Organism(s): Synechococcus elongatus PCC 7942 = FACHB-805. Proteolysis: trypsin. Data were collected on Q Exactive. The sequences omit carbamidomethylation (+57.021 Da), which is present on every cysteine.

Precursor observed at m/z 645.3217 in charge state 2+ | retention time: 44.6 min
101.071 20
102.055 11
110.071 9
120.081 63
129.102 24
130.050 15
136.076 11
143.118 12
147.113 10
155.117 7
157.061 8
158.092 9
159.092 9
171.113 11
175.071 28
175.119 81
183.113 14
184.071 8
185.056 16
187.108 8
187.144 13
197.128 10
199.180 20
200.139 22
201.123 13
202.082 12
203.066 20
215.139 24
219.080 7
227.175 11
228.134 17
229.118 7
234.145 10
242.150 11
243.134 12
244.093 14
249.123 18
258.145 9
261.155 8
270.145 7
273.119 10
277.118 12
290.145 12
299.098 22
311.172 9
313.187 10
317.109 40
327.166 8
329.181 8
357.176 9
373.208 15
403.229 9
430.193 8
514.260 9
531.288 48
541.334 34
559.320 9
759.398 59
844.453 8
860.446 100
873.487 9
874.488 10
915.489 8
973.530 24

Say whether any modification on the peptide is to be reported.
No, there is none to report.

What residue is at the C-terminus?
Arginine, i.e. R.

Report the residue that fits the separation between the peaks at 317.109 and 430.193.
Gap: 113.084 | Match: leucine or isoleucine (L/I) | Residue mass: 113.084

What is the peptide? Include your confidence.
DSNLTIDQIDR
Estimated confidence: 99%
Alternative assignments: none

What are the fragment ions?
101.071	immonium Q
158.092	y1-NH3
175.071	a2
175.119	y1
184.071	internal-SN-H2O
185.056	b2-H2O
187.144	internal-LT-CO
197.128	internal-LT-H2O
200.139	internal-NL-CO
201.123	internal-ID-CO
202.082	internal-SN
203.066	b2
215.139	internal-LT
228.134	internal-NL
229.118	internal-ID
242.150	internal-QI
244.093	internal-DQ
273.119	y2-NH3
290.145	y2
299.098	b3-H2O
311.172	internal-NLT-H2O
317.109	b3
329.181	internal-NLT
357.176	internal-IDQ
403.229	y3
430.193	b4
514.260	y4-NH3
531.288	y4
759.398	y6
860.446	y7
973.530	y8

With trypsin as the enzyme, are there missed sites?
Missed cleavages: none.

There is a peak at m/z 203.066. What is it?
m/z 203.066 is assigned as b2, that is, the first 2 residues (DS), charge 1+.